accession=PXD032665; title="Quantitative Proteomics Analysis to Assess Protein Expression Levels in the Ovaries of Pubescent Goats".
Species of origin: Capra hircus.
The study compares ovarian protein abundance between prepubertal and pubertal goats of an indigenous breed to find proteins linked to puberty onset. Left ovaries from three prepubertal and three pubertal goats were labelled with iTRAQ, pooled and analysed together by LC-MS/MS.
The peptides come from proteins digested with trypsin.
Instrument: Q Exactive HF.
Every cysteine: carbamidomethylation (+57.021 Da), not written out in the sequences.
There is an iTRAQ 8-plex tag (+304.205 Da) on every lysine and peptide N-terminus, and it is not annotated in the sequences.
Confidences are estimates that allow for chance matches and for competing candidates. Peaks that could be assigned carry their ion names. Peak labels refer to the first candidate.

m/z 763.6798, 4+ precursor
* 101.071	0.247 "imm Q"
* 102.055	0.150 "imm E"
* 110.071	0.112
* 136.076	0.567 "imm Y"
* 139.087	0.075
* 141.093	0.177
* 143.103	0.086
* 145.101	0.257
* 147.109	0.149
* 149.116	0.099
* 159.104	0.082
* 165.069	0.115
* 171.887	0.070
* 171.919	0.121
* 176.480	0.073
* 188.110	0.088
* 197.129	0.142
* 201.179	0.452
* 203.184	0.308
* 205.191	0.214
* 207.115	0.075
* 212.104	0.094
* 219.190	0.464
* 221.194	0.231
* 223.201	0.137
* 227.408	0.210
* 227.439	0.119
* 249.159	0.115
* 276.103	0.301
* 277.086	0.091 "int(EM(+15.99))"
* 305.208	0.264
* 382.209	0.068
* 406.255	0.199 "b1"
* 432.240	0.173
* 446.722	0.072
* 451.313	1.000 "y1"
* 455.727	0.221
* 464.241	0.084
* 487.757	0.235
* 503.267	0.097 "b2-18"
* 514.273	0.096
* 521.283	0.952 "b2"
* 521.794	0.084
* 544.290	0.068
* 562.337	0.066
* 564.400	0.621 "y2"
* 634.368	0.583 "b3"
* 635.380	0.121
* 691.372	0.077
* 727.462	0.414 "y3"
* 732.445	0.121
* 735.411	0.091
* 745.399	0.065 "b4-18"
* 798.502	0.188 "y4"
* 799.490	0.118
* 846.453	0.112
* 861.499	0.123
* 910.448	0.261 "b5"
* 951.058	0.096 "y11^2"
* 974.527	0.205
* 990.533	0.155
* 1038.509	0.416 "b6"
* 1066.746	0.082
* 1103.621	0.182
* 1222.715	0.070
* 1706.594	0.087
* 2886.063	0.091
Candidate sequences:
* TDLEM(+15.99)QIEGLKEELAYLK, confident
Chemical formula: C115[13C]21H227N30[15N]3O42S; Calculated mass: 3050.6978 Da; Precursor mass error: -2.5 ppm; Share of listed intensity explained: 44%; Source protein: Keratin, type I cytoskeletal 19 (KRT19, A0A452FYB3); Residues: 197-214; Neutral mass: 3050.690 Da; Residues the ladder does not order: E4-M5, E8-L14